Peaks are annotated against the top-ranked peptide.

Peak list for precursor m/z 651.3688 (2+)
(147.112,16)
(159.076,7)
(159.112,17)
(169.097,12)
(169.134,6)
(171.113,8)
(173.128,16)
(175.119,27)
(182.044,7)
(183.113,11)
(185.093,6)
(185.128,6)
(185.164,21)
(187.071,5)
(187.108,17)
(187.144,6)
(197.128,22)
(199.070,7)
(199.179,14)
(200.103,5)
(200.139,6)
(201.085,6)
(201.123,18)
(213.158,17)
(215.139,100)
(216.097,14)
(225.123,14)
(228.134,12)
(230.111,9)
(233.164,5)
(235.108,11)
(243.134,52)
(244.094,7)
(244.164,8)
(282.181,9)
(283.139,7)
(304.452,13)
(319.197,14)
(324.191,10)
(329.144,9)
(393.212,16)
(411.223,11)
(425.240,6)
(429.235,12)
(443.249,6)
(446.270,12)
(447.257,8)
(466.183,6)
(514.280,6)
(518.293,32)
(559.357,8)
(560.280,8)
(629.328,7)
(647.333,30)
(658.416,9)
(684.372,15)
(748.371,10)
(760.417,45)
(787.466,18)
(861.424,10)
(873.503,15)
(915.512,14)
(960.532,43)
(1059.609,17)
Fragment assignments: y1+ 147.112; int VS-CO 159.112; int VS-H2O 169.097; int IV-CO 185.164; int VS 187.108; int AQ 200.103; y2-H2O+ 200.139; int EA 201.085; y2-NH3+ 201.123; int IV 213.158; a2+ 215.139; b2-H2O+ 225.123; int QT 230.111; b2+ 243.134; y3+ 319.197; b3-H2O+ 324.191; int EAQ 329.144; b4-H2O+ 411.223; b4+ 429.235; int SLIE 443.249; y4+ 447.257; y5+ 518.293; y6-H2O+ 629.328; y6+ 647.333; y7+ 760.417; y8+ 873.503; y9+ 960.532; y10+ 1059.609
Best match: EIVSLIEAQTAK
Certainty: 99%
Modified residues: none
Calculated mass: 1300.7238 Da
Precursor error: -0.6 ppm
Share of listed intensity explained: 61%
Cleavages seen: 9 of 11
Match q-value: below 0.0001
Protein: Pre-mRNA cleavage complex 2 protein Pcf11 (PCF11, O94913)
Position in protein: 53-64
Protein's organism: Homo sapiens
Neutral mass: 1300.723 Da
Order not fixed by the main ion series: E1-I2, T10-A11

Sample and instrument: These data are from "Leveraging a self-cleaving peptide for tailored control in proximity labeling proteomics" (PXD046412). Species: Homo sapiens. Experimental condition: material: cells; extract: streptavidin pull-down of biotinylated proteins. The digesting enzyme was trypsin. The spectra were recorded on Q Exactive HF. Fragment m/z values are singly charged equivalents where a charge could be assigned, and as recorded otherwise.